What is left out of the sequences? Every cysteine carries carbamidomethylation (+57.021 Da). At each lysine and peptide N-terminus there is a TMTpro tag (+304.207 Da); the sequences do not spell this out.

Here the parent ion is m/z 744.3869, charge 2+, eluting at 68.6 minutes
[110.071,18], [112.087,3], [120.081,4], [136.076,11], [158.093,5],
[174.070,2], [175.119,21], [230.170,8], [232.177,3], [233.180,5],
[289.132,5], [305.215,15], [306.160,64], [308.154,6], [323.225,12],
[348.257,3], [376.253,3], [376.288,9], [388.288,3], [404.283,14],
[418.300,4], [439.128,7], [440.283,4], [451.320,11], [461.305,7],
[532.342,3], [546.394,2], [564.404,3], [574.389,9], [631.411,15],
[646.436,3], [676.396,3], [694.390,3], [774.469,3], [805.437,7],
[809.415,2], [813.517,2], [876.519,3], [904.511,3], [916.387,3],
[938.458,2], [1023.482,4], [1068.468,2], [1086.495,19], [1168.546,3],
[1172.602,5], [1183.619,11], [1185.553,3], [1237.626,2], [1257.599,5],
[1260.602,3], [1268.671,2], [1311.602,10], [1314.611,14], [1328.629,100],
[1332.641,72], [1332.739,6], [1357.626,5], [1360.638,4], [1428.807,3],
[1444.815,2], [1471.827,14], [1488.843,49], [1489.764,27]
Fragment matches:
306.160  y2+
175.119  y1+
305.215  cleaved tag
631.411  b4+
404.283  b1+
136.076  imm Y
574.389  b3+
376.288  a1+
439.128  internal CYD
461.305  b2+
158.093  y1-NH3+
289.132  y2-NH3+
112.087  imm R-NH3
546.394  a3+
Peptide candidates: {"VGLGICYDMR": "confident"}
Modifications: only the fixed ones; Mass error: -0.3 ppm; Bonds covered: 6 of 9; Protein match: Omega-amidase NIT2 (Nit2, Q497B0); Protein's organism: Rattus norvegicus; Neutral mass: 1486.759 Da; Order not shown by the fragments: I5-D8

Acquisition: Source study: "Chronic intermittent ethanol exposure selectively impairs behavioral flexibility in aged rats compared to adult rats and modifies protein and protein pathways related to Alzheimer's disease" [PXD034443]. Source species: Rattus norvegicus. Recorded for this sample: material: hippocampus; time: aged (70 weeks old at start); tmt mix: ethanol gavage and water gavage rats; fraction: 9. For digestion, trypsin was used. Source instrument: Q Exactive HF.